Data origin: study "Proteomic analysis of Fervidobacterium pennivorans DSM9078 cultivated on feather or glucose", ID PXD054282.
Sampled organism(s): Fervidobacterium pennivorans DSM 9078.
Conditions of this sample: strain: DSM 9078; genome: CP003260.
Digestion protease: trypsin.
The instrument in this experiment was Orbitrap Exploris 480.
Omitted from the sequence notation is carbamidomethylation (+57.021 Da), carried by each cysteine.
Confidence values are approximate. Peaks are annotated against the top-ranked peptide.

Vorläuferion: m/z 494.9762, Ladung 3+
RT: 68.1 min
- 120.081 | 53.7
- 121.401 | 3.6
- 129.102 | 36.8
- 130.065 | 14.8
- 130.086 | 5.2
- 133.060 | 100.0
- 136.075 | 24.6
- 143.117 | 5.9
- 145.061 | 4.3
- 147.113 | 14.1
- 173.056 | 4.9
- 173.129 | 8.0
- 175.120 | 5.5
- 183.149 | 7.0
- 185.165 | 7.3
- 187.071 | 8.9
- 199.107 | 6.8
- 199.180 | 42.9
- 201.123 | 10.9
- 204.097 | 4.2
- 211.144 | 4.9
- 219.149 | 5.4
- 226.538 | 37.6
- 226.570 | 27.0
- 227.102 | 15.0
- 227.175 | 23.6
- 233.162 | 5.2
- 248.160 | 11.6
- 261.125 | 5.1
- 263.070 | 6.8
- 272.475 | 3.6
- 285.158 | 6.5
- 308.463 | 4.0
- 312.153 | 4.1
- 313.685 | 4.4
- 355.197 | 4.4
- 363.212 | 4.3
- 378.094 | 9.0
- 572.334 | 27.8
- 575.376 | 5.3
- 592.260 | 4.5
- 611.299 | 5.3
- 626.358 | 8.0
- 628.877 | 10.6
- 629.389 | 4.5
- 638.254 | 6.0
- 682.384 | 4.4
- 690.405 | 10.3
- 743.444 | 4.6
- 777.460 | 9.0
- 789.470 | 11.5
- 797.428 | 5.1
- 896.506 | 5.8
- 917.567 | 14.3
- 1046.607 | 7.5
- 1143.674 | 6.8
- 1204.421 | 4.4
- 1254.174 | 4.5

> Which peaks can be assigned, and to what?
199.180 a2, 129.102 y1-H2O, 572.334 y10(2+), 227.175 b2, 917.567 y8, 147.113 y1, 248.160 y2, 789.470 y7, 628.877 y11(2+), 690.405 y6, 1046.607 y9, 575.376 y5, 130.086 y1-NH3, 355.197 PEK internal

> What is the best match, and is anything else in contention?
1. ILLPEKVDITITK | 99%

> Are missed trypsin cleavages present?
1 skipped, after K6.

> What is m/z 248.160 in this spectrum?
For m/z 248.160, the assignment is y2: the last 2 residues (TK), charge 1+.